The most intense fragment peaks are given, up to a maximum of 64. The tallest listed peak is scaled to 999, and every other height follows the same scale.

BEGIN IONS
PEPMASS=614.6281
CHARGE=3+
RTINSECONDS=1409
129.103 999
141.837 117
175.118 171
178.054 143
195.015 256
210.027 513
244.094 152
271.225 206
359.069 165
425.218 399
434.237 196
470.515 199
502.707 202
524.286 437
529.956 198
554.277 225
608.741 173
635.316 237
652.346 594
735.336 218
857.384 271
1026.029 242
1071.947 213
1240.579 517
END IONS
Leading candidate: KMNEVDEESKQVSYR
Confidence: 99%
Modified residues: none
Formula: C76H124N22O29S
Share of listed intensity explained: 45%
Precursor neutral mass: 1840.862 Da
Interpreted peaks: 652.346 is y5, 1240.579 is y10, 524.286 is y4, 425.218 is y3, 857.384 is y14++, 635.316 is y5-NH3, 554.277 is y9-H2O++, 434.237 is y7++, 175.118 is y1, 244.094 is int(NE)

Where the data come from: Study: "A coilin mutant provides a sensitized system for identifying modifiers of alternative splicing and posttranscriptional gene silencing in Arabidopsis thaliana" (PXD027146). The specimen is from Arabidopsis thaliana. Recorded for this sample: strain: Col-0; material: seedlings; time: 2 weeks old. Proteins were subjected to digestion with trypsin. Setup: Q Exactive, HCD.